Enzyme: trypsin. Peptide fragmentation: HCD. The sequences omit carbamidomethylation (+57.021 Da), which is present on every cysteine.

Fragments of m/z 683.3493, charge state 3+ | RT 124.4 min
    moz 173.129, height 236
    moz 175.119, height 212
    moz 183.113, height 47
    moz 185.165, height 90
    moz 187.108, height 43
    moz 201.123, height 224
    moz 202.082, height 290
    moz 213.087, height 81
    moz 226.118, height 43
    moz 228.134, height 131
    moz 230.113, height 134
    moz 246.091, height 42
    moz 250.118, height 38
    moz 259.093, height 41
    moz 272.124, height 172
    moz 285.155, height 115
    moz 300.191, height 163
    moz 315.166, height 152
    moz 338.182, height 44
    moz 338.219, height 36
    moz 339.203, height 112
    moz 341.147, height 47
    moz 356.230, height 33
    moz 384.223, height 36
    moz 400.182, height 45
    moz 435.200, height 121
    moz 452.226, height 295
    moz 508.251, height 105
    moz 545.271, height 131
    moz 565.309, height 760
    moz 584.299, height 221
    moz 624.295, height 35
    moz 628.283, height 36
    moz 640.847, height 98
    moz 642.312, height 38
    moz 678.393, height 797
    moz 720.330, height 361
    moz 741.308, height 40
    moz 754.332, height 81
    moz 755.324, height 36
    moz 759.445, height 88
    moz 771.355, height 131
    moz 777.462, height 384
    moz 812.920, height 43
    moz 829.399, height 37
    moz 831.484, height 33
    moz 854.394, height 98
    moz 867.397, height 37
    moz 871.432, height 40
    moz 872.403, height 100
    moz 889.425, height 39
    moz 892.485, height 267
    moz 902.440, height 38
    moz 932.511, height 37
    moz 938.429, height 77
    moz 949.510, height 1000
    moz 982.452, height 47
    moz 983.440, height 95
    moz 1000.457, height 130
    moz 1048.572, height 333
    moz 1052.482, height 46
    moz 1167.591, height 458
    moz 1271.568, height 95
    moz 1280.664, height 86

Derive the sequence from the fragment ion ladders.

The uncharged mass of the precursor at m/z 683.3493 (3+) is 2047.026 Da.

The y ions, taken from the C-terminus, build up from water plus a proton (19.018):
y1 175.119: +156.101 = R
y2 338.182: +163.063 = Y
y3 452.226: +114.044 = N
y4 565.309: +113.083 = L/I
y5 678.393: +113.084 = L/I
y6 777.462: +99.069 = V
y7 892.485: +115.023 = D
y8 949.510: +57.025 = G
y9 1048.572: +99.062 = V
From the last y ion to the intact peptide (MH+): 999.46 = a stretch that the mass alone does not identify

b ions, from the N-terminus, starting at a proton (1.007):
b2 228.134: +227.127 = a mass that would fit A + R, or L/I + N, or Q + V
b3 285.155: +57.021 = G
b4 384.223: +99.068 = V
b6 642.312: +258.089 = maybe E + E
b7 771.355: +129.043 = E
b8 872.403: +101.048 = T
b9 1000.457: +128.054 = Q
b 1271.568: +271.111 = a mass that would fit D + R

So far the sequence reads [gap 227.127]GV[gap 258.089]ETQVGDVLLNYR, with masses in place of the unread parts. Each L may be isoleucine.

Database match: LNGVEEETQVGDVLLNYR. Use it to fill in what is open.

Gap 227.127 -> LN (227.127)
Gap 258.089 -> EE (258.085)
Whole peptide: calculated 2047.022 Da, measured 2047.026.

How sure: very strong, 99%
Identified fragments: {"y1": 175.119, "y2": 338.182, "y3": 452.226, "y4": 565.309, "y5": 678.393, "y6": 777.462, "y7": 892.485, "y8": 949.510, "y9": 1048.572, "b2": 228.134, "b3": 285.155, "b4": 384.223, "b6": 642.312, "b7": 771.355, "b8": 872.403, "b9": 1000.457, "b12": 1271.568, "y3-NH3": 435.200, "y16-NH3^2+": 902.440, "b6-H2O": 624.295, "b7-NH3": 754.332, "b8-H2O": 854.394, "b9-H2O": 982.452, "b9-NH3": 983.440, "a4": 356.230, "int TQ": 230.113, "int EE": 259.093, "int VGD": 272.124, "int NGVE": 400.182}